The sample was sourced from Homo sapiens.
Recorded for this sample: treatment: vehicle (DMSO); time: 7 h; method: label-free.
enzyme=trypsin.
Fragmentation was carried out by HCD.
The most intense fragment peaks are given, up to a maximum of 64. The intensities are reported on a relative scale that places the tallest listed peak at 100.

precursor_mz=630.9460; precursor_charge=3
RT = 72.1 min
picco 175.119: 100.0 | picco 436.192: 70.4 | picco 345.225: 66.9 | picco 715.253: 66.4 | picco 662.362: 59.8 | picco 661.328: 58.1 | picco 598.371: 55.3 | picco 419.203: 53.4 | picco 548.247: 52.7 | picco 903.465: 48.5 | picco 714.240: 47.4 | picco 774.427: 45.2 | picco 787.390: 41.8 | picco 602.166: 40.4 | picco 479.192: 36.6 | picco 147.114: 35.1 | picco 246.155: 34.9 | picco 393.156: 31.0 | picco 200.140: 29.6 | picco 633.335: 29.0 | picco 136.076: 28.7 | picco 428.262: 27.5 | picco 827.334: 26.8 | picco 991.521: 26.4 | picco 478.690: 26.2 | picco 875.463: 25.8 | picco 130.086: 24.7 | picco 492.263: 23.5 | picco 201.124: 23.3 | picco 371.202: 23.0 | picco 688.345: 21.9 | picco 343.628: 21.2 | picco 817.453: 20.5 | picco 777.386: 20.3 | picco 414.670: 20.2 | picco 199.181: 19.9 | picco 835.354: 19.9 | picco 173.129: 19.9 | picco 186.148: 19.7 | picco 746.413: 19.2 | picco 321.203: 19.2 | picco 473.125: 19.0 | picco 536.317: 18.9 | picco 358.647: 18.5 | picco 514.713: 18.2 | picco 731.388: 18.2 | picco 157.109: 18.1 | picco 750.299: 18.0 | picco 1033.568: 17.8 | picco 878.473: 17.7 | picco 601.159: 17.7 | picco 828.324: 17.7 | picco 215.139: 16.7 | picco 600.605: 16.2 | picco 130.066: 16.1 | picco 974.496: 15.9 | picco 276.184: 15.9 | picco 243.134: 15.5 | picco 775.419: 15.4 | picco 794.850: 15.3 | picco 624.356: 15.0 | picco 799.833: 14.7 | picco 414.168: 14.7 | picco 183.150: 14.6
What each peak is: 157.109 = y1-18 | 175.119 = y1 | 246.155 = y2 | 276.184 = a2 | 345.225 = y3 | 414.168 = b6^2 | 419.203 = b3 | 428.262 = y4-64 | 478.690 = b7^2 | 492.263 = y4 | 598.371 = y6-64 | 601.159 = b4 | 662.362 = y6 | 714.240 = b5 | 777.386 = y7 | 827.334 = b6
Likeliest peptide: RFDEILEASDGIM[+15.9949]VAR + an iron(III) ion in place of three protons (+52.911 Da) (site open) [90%]
Organism: Homo sapiens
Precursor neutral mass: 1889.816 Da